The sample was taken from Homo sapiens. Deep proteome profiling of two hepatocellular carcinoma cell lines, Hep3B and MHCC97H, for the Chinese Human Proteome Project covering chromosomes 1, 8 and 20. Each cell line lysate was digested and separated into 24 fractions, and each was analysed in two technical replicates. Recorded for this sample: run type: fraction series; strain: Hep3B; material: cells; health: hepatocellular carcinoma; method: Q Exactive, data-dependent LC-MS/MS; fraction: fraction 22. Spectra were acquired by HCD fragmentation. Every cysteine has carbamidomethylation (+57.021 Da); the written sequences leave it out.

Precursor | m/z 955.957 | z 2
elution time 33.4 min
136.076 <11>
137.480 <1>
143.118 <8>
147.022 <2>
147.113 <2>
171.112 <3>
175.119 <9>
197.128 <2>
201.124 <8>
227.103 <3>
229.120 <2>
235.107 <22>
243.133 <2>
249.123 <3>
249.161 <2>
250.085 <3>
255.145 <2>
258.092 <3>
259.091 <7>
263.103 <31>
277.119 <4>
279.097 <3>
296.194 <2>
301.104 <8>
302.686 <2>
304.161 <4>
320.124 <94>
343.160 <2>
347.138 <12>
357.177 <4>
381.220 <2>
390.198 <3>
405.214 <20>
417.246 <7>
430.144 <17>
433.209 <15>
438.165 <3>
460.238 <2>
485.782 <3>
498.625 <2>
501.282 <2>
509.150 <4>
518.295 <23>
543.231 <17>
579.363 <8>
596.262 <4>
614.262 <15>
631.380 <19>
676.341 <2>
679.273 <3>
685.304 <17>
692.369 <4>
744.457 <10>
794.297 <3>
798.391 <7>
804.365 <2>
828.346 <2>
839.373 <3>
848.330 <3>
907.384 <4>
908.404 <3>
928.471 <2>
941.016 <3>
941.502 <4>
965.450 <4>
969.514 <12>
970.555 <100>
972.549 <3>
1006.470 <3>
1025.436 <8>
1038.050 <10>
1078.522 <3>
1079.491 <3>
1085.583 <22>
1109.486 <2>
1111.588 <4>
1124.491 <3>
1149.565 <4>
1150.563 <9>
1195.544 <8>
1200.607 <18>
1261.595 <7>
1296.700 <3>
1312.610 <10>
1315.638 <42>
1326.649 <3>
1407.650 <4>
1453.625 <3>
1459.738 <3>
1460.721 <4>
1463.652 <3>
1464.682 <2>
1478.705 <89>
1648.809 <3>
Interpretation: DFGIYDDDPEIITLER [confident]
Modifications: none | Calculated monoisotopic mass: 1909.8945 Da | Bonds covered: 13 of 15 | Order not shown by the fragments: D1-F2, P9-E10
Peak annotations:
136.076,Y immonium
143.118,internal GI-CO
171.112,internal GI
175.119,y1
227.103,internal PE
235.107,a2
243.133,internal EI
263.103,b2
279.097,internal YD
304.161,y2
320.124,b3
405.214,a4
417.246,y3
433.209,b4
485.782,y8++
509.150,internal YDDD
518.295,y4
631.380,y5
744.457,y6
970.555,y8
1085.583,y9
1200.607,y10
1315.638,y11
1478.705,y12
1648.809,y14